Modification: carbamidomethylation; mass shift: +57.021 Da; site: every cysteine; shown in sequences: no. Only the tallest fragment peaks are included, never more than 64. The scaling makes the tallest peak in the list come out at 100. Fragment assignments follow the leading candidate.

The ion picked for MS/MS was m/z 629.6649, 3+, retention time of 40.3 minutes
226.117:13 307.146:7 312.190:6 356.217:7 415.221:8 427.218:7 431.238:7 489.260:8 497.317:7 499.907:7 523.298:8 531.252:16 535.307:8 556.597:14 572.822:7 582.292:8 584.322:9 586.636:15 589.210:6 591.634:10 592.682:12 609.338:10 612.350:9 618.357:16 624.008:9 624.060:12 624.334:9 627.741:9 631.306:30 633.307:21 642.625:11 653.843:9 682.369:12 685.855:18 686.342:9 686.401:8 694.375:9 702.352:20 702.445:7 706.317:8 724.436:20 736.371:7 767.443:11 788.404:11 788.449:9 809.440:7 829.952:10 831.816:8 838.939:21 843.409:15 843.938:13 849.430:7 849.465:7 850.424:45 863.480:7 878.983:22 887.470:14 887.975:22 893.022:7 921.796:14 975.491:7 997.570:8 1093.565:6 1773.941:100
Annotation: 307.146 [y6-18^2]; 312.190 [b3]; 427.218 [b4]; 489.260 [y9^2]; 582.292 [y11^2]; 584.322 [b11-18^2]; 624.008 [prec-17^3]; 631.306 [y6]; 702.352 [y7]; 724.436 [b7]; 788.404 [y15^2]; 838.939 [y16^2]; 849.430 [y8]; 887.470 [y17^2]; 887.975 [y17^2 13C]; 1773.941 [y17]
Best hit: LPTDVVVADKFAPDANSK 0.90
Mods: none
Formula: C84H135N21O28
Precursor error: -3.0 ppm
Backbone bonds with an ion: 9 of 17
Species: Arabidopsis thaliana
Neutral mass: 1885.973 Da
Specificity: one end was not made by the enzyme
Stretches of unproven order: A8-D9, P13-K18

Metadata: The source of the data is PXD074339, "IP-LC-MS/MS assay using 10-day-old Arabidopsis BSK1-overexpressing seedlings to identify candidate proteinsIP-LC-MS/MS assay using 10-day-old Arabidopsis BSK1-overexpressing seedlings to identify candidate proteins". Sample organism: Arabidopsis thaliana. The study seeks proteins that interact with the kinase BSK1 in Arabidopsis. Conditions of this sample: material: seedlings; time: 10 days; extract: anti-GFP immunoprecipitation. Peptides were produced with trypsin as the protease. How were the spectra acquired? On timsTOF Pro, using CID.